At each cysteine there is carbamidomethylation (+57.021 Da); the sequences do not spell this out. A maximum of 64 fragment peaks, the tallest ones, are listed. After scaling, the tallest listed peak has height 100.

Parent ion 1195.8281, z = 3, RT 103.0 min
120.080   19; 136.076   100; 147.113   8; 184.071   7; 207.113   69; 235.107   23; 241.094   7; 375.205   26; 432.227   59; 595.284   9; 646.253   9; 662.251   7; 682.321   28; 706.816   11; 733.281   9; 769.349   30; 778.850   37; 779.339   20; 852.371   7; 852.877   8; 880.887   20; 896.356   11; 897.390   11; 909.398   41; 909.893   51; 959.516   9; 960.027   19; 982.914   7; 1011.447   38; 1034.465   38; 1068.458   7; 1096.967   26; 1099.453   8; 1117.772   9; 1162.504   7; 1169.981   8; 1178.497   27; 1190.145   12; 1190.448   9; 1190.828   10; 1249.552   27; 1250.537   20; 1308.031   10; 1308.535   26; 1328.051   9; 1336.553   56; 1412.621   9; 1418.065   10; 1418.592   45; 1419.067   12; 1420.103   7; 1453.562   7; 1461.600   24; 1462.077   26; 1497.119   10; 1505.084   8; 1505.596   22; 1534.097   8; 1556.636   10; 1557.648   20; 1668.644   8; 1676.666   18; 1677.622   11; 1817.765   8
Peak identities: 120.080 F immonium, 136.076 Y immonium, 147.113 y1, 207.113 a2, 235.107 b2, 375.205 y3, 432.227 y4, 595.284 y5, 646.253 b9-H2O, 682.321 y6, 706.816 y12 2+, 733.281 b10-H2O, 769.349 y7, 778.850 y14 2+, 852.371 y15 2+, 852.877 y15 2+ M+1, 880.887 y16 2+, 896.356 b11-H2O, 909.398 y17 2+, 909.893 y17 2+ M+1, 982.914 y18 2+, 1011.447 y19 2+, 1034.465 y9, 1068.458 y20 2+, 1096.967 y21 2+, 1169.981 y22-NH3 2+, 1178.497 y22 2+, 1190.145 p-NH3 3+, 1249.552 y11, 1308.031 y25 2+, 1308.535 y25 2+ M+1, 1328.051 y26-NH3 2+, 1336.553 y26 2+, 1412.621 y12, 1418.065 y27 2+, 1461.600 y28 2+, 1817.765 y17
Peptide: AYGGGGGGSSYGGSDYGNGFGGFGSYSQHQSSYGPMK [confident]
Chemical formula: C155H209N43O55S
Calculated mass: 3584.4600 Da
Error: +0.7 ppm
Protein match: Heterogeneous nuclear ribonucleoprotein A0 (HNRNPA0, Q13151)
Protein positions: 233-269
Protein's organism: Homo sapiens
Precursor neutral mass: 3584.462 Da

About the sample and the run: Sample organism: Homo sapiens. Sample conditions: material: cultured cells; method: SILAC triplex (light, medium, heavy), Q Exactive HCD DDA; mixed cell types: embryonic stem cells, embryonic stem cell-derived MSC, bone marrow-derived MSC; extract: nuclear protein fraction; fraction: 8. The data were collected using HCD fragmentation.